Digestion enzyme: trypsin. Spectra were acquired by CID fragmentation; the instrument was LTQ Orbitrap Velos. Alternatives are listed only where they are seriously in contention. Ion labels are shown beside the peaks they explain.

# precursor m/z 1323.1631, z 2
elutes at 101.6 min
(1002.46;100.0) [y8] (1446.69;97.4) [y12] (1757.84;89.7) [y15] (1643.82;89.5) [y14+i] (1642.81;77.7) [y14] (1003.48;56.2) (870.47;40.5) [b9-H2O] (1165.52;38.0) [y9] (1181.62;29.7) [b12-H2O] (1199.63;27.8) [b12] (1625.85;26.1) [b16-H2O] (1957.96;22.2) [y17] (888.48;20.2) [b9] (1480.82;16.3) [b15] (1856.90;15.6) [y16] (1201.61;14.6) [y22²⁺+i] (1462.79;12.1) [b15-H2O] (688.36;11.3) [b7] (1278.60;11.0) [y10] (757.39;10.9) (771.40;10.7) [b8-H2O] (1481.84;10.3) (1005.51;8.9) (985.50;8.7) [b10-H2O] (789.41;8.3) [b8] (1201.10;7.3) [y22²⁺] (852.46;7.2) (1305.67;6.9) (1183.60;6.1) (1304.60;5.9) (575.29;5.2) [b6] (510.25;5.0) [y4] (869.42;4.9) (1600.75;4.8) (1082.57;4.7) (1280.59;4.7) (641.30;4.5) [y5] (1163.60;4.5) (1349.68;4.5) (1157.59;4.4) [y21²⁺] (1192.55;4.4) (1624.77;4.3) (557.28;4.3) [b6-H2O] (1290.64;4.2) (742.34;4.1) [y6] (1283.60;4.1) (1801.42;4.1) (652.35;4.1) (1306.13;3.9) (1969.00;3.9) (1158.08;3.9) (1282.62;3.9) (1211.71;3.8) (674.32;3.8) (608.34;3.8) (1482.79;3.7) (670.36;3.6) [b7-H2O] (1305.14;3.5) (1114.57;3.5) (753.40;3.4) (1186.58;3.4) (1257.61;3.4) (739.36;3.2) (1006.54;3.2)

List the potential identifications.
MLSSGVLTVDPVPALYPYTMTFKD [0.99]

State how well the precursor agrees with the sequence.
Since the calculated m/z is 1323.1657, the error works out to -2.0 ppm.

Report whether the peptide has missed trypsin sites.
Total missed: 1 (after K23).

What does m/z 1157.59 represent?
m/z 1157.59 is assigned as y21²⁺, that is, the last 21 residues (SGVLTVDPVPALYPYTMTFKD), charge 2+.